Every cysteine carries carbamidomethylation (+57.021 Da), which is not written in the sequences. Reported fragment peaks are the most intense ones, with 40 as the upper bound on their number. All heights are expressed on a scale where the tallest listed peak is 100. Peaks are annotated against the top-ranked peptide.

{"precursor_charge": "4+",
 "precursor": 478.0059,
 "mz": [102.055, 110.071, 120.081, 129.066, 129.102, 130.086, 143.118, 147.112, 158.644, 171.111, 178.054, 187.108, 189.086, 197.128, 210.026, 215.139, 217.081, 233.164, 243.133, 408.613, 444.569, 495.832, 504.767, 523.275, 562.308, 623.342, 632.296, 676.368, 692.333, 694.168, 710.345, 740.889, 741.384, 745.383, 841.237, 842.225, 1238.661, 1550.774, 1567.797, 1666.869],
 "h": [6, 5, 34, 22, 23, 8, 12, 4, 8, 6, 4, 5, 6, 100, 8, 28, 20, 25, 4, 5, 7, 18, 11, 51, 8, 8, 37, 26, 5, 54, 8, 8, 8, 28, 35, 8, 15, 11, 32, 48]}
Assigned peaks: 102.055 a1; 110.071 imm(H); 129.102 y1-H2O; 130.086 y1-NH3; 143.118 IG-CO internal; 147.112 y1; 171.111 IG internal; 187.108 VS internal; 189.086 SE-CO internal; 215.139 a2; 217.081 SE internal; 243.133 b2; 523.275 y14(3+); 562.308 y10(2+); 632.296 y6; 676.368 y12(2+); 740.889 y13(2+); 745.383 y7; 1550.774 y14-NH3; 1567.797 y14; 1666.869 y15
Proposed peptide: EIVSELDKHIIGQDNAK (confidence 0.99)
Mods: none | Calculated monoisotopic mass: 1907.9953 Da | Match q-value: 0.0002 | Organism: Escherichia coli | Observed mass: 1907.994 Da | Order not fixed by the main ion series: E1-I2, L6-D7, K8-I10, G12-A16

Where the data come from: The sample comes from Escherichia coli. enzyme=trypsin. Data were collected on Q Exactive Plus. Multiply charged fragments may be listed at their singly charged m/z, since the data were charge-deconvoluted.